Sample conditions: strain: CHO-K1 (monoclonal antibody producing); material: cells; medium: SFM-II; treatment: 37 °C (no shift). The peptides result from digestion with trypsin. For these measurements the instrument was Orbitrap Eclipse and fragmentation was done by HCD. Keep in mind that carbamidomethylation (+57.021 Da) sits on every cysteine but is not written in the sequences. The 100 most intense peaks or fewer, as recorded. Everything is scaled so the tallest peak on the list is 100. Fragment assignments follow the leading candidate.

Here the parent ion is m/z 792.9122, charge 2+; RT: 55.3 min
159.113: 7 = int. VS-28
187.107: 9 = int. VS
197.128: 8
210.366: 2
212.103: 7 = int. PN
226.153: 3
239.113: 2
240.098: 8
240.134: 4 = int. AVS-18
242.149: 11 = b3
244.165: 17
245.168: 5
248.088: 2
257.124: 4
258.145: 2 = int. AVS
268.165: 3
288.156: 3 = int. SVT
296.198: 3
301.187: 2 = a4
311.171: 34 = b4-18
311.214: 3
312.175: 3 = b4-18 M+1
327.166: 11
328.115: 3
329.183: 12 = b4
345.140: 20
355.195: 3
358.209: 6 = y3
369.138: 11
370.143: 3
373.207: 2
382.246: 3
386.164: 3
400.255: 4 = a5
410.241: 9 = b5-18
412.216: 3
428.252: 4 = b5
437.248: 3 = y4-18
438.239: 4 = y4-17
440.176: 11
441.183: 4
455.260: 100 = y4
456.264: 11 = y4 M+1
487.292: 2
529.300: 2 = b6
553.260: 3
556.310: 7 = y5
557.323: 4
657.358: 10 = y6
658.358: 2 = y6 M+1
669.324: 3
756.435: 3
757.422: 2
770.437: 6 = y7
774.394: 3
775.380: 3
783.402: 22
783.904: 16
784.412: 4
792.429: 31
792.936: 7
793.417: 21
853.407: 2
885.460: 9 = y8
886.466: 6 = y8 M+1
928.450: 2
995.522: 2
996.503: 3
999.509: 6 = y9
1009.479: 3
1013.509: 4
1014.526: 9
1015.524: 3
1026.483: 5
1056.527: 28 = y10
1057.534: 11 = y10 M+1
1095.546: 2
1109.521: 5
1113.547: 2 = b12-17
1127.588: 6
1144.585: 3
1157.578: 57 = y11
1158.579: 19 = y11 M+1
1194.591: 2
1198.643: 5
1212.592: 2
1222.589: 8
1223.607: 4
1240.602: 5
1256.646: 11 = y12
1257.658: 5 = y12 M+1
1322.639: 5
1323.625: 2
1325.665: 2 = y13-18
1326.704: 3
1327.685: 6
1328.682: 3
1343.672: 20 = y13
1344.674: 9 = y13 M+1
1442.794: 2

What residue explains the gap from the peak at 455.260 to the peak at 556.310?
Gap 101.050: threonine (T), residue mass 101.048.

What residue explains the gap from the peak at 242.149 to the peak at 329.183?
Observed difference: 87.034. Matching residue: serine (S). Residue mass: 87.032.

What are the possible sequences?
AAVSVTGNDITTPPNK (98%)